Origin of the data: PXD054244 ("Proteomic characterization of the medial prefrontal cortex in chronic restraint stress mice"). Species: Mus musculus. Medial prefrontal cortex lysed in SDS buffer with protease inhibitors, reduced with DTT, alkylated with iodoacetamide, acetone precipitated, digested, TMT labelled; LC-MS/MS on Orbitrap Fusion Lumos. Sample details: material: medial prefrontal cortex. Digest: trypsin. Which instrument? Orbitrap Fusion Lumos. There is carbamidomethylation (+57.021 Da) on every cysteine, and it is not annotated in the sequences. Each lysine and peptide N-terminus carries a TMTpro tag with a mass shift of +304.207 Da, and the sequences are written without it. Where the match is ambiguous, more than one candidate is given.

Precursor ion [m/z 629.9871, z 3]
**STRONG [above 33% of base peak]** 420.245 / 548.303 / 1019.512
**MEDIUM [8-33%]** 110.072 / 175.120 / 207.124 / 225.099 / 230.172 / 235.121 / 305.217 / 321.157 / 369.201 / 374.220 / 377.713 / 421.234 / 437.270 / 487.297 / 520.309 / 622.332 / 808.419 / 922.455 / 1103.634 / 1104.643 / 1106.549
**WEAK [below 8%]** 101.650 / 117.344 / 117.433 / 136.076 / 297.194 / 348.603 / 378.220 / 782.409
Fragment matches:
548.303: b2
1019.512: y8
420.245: b1
207.124: int. PH-CO
110.072: imm. H
175.120: y1
1106.549: y9
235.121: int. PH
808.419: y6
922.455: y7
520.309: a2
321.157: y2-NH3
305.217: cleaved tag
225.099: int. HS
622.332: y5
782.409: b4
136.076: imm. Y
Assignment: DQPHSPNWNAVYR (very high)
PTMs: only the fixed ones
Formula: C78[13C]7H123N23[15N]2O24
Theoretical neutral mass: 1886.9348 Da
Precursor error: +2.5 ppm
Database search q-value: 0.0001
Protein match: Cadherin-4 (Cdh4, P39038)
Location: 416-428
Organism: Mus musculus
Observed mass: 1886.939 Da